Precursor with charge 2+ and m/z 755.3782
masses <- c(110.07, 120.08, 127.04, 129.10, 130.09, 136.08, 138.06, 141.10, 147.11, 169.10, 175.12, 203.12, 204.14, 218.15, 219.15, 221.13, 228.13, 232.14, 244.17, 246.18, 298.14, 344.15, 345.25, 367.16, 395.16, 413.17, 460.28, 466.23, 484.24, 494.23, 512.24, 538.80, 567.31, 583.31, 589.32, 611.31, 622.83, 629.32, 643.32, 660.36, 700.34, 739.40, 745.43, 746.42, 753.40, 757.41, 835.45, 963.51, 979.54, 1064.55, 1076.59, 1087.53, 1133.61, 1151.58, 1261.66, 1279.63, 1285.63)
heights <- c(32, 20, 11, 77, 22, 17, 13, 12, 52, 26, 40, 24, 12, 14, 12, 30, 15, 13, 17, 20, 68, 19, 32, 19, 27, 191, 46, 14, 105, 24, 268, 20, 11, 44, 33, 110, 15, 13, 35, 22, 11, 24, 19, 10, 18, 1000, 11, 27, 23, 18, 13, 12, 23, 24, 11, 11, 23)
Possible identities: {"MVQSTGAANAQYLR": "90%"}
PTMs: none; Molecular formula: C63H104N20O21S; Theoretical neutral mass: 1508.7406 Da; Matched intensity: 6%; Precursor neutral mass: 1508.742 Da; Order not shown by the fragments: M1-V2, G6-A7, A8-L13
Assignments:
175.12 → y1
963.51 → y9
1151.58 → y11
203.12 → a2
1064.55 → y10
136.08 → Imm-Y
835.45 → y7
1279.63 → y12

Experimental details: Proteins were digested with trypsin. Fragmentation used: HCD.